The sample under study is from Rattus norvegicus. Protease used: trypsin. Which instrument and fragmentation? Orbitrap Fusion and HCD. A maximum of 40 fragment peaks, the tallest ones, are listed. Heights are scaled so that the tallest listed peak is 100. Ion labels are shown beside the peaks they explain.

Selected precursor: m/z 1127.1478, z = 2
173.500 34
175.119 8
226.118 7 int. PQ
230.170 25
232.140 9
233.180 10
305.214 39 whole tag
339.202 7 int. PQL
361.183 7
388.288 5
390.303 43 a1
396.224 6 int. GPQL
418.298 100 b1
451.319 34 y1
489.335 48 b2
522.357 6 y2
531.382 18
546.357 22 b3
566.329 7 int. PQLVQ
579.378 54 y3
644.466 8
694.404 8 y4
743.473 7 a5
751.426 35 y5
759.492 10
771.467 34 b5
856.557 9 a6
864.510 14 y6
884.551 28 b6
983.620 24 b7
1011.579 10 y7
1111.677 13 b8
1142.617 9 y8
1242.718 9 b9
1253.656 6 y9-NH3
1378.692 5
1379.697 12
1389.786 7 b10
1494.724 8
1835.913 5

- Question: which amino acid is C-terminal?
  Lysine, K.

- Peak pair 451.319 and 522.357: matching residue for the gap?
  The gap amounts to 71.038; the matching residue is alanine (A) at residue mass 71.037.

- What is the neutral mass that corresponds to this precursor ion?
  By the relation M = (m/z − 1.00728) × 2, M is 2252.281 Da.

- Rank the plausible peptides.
  [TMTpro]-LAGPQLVQMFIGDGAK[TMTpro]
Match confidence: very high

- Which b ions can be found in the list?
  b1, b2, b3, b5, b6, b7, b8, b9 and b10.